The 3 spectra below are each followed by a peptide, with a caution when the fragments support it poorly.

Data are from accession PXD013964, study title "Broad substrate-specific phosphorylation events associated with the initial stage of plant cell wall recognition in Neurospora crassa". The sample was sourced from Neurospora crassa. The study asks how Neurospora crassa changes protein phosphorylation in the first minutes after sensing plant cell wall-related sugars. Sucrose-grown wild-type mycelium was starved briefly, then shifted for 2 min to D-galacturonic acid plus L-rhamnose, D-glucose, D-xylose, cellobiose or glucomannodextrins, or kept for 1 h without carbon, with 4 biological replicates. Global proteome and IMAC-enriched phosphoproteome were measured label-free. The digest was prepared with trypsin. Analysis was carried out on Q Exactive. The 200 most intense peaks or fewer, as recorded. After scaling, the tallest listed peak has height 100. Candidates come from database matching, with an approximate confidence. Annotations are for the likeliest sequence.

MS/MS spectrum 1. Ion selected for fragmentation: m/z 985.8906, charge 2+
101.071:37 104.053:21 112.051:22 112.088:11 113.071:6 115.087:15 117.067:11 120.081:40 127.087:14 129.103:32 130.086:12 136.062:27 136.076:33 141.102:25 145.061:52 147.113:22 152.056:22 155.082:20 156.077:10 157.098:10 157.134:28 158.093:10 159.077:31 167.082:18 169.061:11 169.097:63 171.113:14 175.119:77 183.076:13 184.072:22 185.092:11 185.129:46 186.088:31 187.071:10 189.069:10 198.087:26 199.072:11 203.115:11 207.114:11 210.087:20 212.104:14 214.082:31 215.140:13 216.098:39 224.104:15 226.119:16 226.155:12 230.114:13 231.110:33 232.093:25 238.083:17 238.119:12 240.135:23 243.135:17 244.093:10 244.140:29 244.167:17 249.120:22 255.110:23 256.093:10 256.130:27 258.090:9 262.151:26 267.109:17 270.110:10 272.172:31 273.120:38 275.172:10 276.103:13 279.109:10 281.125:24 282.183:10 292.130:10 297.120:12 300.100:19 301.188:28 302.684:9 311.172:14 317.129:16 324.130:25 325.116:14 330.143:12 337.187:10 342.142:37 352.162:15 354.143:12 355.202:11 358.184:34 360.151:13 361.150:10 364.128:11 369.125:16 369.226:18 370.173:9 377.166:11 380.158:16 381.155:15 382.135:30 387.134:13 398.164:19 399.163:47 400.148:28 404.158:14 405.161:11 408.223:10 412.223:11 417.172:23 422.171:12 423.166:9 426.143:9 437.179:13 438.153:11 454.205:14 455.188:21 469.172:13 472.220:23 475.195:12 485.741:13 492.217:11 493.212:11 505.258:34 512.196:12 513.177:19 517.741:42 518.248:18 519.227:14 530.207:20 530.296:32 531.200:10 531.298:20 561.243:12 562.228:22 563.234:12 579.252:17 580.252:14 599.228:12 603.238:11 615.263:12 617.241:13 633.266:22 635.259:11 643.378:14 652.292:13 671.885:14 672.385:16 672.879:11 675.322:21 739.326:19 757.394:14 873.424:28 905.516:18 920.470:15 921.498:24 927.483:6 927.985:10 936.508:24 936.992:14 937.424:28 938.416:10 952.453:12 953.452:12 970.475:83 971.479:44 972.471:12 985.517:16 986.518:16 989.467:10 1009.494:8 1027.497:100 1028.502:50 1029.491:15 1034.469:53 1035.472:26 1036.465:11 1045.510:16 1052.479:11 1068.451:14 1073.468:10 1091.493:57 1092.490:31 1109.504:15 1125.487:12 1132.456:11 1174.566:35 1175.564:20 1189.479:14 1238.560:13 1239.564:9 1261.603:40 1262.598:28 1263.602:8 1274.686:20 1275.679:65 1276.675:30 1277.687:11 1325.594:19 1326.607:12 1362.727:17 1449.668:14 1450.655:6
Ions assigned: 175.119 [y1], 603.238 [y4], 1132.456 [y9], 1189.479 [y10], 145.061 [b2], 232.093 [b3], 360.151 [b4], 417.172 [b5], 158.093 [y1-17], 244.140 [y2-98], 358.184 [y3-98], 438.153 [y3-18], 505.258 [y4-98], 652.292 [y5-98], 739.326 [y6-98], 937.424 [y8-98], 1034.469 [y9-98], 1068.451 [y9-64], 517.741 [y9-98^2], 1091.493 [y10-98], 1238.560 [y11-98], 1325.594 [y12-98], 214.082 [b3-18], 342.142 [b4-18], 399.163 [b5-18], 400.148 [b5-17], 530.207 [b6-18], 617.241 [b7-18], 117.067 [a2], 255.110 [int GSQ-18], 258.090 [int GMS-18], 273.120 [int GSQ], 276.103 [int GMS], 292.130 [int SFG], 317.129 [int QGM], 330.143 [int GSQG], 404.158 [int SQGM], 101.071 [imm Q], 104.053 [imm M], 112.088 [imm R-17], 120.081 [imm F], 1035.472 [y9-98 13C], 1092.490 [y10-98 13C], 1239.564 [y11-98 13C], 1326.607 [y12-98 13C]
Sequence: SGSQGMSFGPPTSM(+15.99)FNS(+79.97)R - 0.85; SGSQGMSFGPPTS(+79.97)M(+15.99)FNSR - 0.10
Modifications: oxidation on M14 and phosphorylation on S17 | Theoretical neutral mass: 1969.7700 Da | Protein: MIF4G domain-containing protein (NCU07868, U9WGE0) | Location: 1453-1470 | Order taken from the database: S1-G2, M6-F8, P10-M14, F15-S17

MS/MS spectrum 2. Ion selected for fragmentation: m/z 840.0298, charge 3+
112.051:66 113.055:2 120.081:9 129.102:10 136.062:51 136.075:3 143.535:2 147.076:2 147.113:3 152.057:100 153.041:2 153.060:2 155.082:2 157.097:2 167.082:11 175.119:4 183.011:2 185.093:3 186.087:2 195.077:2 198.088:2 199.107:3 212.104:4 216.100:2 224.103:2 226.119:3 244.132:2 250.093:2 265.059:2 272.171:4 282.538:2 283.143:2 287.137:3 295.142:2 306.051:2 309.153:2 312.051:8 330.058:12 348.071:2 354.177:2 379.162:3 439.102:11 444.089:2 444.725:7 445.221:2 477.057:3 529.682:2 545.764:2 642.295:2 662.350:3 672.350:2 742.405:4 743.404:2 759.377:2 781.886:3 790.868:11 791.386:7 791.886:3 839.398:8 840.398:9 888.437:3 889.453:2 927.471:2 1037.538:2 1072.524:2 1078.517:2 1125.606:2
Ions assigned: 175.119 [y1], 272.171 [y2], 662.350 [y6], 791.386 [y7], 888.437 [y8], 444.725 [y8^2], 1072.524 [y10], 186.087 [b2], 287.137 [b3]
Sequence: ANTSLDM(+15.99)ASSTS(+79.97)PSPSPESTTTPR - 0.35; ANTSLDM(+15.99)ASSTSPS(+79.97)PSPESTTTPR - 0.30; ANTS(+79.97)LDM(+15.99)ASSTSPSPSPESTTTPR - 0.05; ANTSLDM(+15.99)ASST(+79.97)SPSPSPESTTTPR - 0.05; something unlisted - 0.25

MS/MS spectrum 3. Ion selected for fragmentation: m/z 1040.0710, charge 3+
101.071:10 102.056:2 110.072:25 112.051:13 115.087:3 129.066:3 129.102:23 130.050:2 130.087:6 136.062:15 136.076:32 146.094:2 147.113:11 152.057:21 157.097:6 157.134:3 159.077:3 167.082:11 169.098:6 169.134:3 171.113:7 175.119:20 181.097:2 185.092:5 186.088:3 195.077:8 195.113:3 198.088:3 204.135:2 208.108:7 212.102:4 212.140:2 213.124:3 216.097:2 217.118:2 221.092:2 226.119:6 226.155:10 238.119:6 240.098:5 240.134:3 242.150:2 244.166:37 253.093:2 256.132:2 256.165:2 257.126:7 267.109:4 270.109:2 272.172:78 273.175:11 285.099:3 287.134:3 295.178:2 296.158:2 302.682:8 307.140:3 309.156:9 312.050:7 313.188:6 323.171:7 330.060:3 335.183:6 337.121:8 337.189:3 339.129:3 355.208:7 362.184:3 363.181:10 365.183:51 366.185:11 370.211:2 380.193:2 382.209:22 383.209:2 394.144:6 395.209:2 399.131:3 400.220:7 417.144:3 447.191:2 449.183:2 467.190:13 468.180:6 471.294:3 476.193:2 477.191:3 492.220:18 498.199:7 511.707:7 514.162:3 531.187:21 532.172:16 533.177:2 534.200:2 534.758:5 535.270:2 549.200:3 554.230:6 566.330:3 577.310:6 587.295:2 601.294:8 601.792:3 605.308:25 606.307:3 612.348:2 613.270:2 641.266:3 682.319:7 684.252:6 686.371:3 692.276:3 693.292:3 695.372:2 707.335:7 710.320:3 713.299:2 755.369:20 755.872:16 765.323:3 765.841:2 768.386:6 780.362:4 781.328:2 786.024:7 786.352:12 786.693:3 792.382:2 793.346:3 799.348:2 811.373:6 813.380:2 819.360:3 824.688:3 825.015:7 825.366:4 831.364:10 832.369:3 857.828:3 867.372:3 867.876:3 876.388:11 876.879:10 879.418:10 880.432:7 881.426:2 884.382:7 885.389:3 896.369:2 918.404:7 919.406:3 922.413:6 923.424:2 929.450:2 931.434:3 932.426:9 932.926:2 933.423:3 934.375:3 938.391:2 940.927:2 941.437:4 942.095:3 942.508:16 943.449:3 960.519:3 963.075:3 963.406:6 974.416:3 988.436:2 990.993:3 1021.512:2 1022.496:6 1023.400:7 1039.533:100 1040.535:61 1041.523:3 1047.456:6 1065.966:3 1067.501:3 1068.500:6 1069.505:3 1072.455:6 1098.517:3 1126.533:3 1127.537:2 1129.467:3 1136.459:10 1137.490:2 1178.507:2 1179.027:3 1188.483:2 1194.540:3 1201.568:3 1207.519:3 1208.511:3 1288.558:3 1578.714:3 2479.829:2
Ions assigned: 147.113 [y1], 244.166 [y2], 498.199 [y4], 682.319 [y6], 884.382 [y8], 186.088 [b2], 287.134 [b3], 549.200 [b5], 129.102 [y1-18], 130.087 [y1-17], 226.155 [y2-18], 313.188 [y3-98], 394.144 [y3-17], 157.097 [y3-98^2], 400.220 [y4-98], 641.266 [y11-98^2], 934.375 [y17-98^2], 270.109 [b3-17], 417.144 [b4-17], 531.187 [b5-18], 532.172 [b5-17], 447.191 [b9-18^2], 1023.400 [b10-17], 511.707 [b10-18^2], 1136.459 [b11-17], 101.071 [a1], 226.119 [int PGA], 362.184 [int HEL-18], 363.181 [int PGAH], 380.193 [int HEL], 492.220 [int PGAHE], 605.308 [int PGAHEL], 102.056 [imm E], 110.072 [imm H], 136.076 [imm Y], 533.177 [b5-17 13C], 606.307 [int PGAHEL 13C], 885.389 [y8 13C]
Sequence: QGTM(+15.99)DPGAHELPGSDTEDHY(+79.97)SDAISS(+79.97)PK - 0.40; QGTM(+15.99)DPGAHELPGSDTEDHYS(+79.97)DAISS(+79.97)PK - 0.20; QGTM(+15.99)DPGAHELPGS(+79.97)DTEDHYSDAISS(+79.97)PK - 0.10; QGTM(+15.99)DPGAHELPGSDT(+79.97)EDHYSDAISS(+79.97)PK - 0.10; something unlisted - 0.20
Protein: Uncharacterized protein (NCU02809, Q7SEK5) | Location: 14-41